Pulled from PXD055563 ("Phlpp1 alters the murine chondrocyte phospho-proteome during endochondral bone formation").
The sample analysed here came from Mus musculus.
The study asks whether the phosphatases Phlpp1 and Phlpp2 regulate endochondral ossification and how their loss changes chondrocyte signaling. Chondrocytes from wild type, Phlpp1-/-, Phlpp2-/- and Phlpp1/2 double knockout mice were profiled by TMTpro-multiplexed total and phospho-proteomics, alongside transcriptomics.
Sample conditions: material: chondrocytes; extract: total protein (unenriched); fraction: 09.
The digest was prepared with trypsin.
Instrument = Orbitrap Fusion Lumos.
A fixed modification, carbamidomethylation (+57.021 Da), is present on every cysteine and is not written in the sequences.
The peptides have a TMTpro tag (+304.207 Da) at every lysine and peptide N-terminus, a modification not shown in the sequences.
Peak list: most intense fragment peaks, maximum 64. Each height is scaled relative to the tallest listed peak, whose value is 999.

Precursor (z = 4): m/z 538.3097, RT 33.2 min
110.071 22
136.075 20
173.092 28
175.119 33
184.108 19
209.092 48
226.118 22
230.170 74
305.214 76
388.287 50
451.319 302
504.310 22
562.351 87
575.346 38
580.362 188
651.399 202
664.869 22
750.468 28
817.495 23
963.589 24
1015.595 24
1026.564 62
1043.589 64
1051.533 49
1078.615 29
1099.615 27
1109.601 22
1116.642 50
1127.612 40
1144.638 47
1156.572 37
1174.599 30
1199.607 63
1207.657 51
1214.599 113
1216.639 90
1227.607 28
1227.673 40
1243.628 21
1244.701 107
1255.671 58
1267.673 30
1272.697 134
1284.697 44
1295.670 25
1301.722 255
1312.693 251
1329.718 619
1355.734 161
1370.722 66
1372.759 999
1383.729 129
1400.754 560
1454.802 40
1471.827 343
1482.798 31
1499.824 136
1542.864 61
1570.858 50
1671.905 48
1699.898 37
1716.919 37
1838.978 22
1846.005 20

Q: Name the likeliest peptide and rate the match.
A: RAERPETQGAVAEK [near certain, 99%]

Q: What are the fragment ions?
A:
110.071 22 n/a
136.075 20 n/a
173.092 28 n/a
175.119 33 n/a
184.108 19 n/a
209.092 48 n/a
226.118 22 n/a
230.170 74 n/a
305.214 76 whole tag
388.287 50 n/a
451.319 302 y1
504.310 22 n/a
562.351 87 y2-18
575.346 38 n/a
580.362 188 y2
651.399 202 y3
664.869 22 n/a
750.468 28 y4
817.495 23 b4
963.589 24 n/a
1015.595 24 a6
1026.564 62 b6-17
1043.589 64 b6
1051.533 49 n/a
1078.615 29 n/a
1099.615 27 n/a
1109.601 22 n/a
1116.642 50 a7
1127.612 40 b7-17
1144.638 47 b7
1156.572 37 n/a
1174.599 30 n/a
1199.607 63 n/a
1207.657 51 n/a
1214.599 113 n/a
1216.639 90 n/a
1227.607 28 n/a
1227.673 40 n/a
1243.628 21 n/a
1244.701 107 a8
1255.671 58 b8-17
1267.673 30 n/a
1272.697 134 b8
1284.697 44 n/a
1295.670 25 n/a
1301.722 255 a9
1312.693 251 b9-17
1329.718 619 b9
1355.734 161 n/a
1370.722 66 n/a
1372.759 999 a10
1383.729 129 b10-17
1400.754 560 b10
1454.802 40 n/a
1471.827 343 y11-18
1482.798 31 b11-17
1499.824 136 b11
1542.864 61 a12
1570.858 50 b12
1671.905 48 y13-18
1699.898 37 b13
1716.919 37 n/a
1838.978 22 n/a
1846.005 20 n/a

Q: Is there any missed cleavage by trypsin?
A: The enzyme failed to cut after R1, giving a count of 1.